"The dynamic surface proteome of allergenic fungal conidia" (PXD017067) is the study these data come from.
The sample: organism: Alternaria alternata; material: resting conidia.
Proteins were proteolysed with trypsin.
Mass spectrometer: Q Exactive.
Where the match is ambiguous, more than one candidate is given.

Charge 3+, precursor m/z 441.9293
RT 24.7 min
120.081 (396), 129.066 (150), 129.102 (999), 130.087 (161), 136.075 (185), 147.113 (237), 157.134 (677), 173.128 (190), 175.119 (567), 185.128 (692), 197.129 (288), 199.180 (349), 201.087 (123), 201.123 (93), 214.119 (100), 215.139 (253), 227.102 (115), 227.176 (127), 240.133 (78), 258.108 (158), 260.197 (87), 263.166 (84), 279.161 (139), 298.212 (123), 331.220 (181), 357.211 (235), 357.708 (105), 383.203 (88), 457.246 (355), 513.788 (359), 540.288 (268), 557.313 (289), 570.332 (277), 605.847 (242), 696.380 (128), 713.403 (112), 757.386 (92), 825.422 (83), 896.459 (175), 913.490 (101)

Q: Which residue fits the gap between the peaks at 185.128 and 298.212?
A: Gap: 113.084 | Match: leucine or isoleucine (L/I) | Residue mass: 113.084

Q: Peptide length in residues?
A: Its length is 12 residues.

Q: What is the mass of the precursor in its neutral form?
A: The expression (m/z − 1.00728) × 3 evaluates to 1322.766 Da.

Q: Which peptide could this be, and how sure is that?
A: IAIIAEGVPERR 99%

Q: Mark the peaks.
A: 157.13 a2 | 175.12 y1 | 185.13 b2 | 197.13 internal VP | 199.18 internal II-CO | 201.09 internal AE | 227.10 internal PE | 227.18 internal II | 258.11 internal AEG | 279.16 y4(2+) | 298.21 b3 | 331.22 y2 | 383.20 internal PER | 457.25 y8(2+) | 513.79 y9(2+) | 540.29 y4-NH3 | 557.31 y4 | 570.33 y10(2+) | 605.85 y11(2+) | 696.38 y6-NH3 | 713.40 y6 | 825.42 y7-NH3 | 896.46 y8-NH3 | 913.49 y8

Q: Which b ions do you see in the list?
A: b2 and b3.